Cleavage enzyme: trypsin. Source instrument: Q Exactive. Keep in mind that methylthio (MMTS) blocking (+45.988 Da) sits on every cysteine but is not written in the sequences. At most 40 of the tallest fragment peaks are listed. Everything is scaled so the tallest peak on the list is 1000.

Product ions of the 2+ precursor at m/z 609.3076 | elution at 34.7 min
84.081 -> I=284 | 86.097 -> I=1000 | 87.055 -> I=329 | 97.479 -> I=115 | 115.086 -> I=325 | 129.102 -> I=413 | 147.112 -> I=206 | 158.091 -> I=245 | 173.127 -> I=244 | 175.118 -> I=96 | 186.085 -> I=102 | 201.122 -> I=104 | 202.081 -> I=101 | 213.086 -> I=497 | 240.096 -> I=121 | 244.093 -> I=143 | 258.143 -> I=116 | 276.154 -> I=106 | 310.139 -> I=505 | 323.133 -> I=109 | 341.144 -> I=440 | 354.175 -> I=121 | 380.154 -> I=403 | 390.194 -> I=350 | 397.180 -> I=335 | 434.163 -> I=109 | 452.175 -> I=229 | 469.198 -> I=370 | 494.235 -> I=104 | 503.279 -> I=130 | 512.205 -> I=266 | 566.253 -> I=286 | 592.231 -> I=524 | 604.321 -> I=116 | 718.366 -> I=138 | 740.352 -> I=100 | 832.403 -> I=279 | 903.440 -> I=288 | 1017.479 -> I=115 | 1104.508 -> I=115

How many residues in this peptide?
Residues: 11.

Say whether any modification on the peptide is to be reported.
Nope.

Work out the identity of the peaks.
147.112 y1 +K
276.154 y2 +E
390.194 y3 +N
503.279 y4 +L
604.321 y5 +T
718.366 y6 +N
832.403 y7 +N
903.440 y8 +A
1017.479 y9 +N
1104.508 y10 +S
201.122 b2 +LS
129.102 y1-H2O
258.143 y2-H2O
173.127 a2
84.081 imm K-NH3
86.097 imm L/I
87.055 imm N

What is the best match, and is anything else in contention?
LSNANNTLNEK
ID confidence: very strong, 99%

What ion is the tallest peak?
Ion imm L/I is the peak at m/z 86.097: the immonium ion of leucine or isoleucine.

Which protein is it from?
RING finger protein ETP1 (ETP1, P38748), residues 93 to 103.

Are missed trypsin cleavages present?
Missed cleavages: none.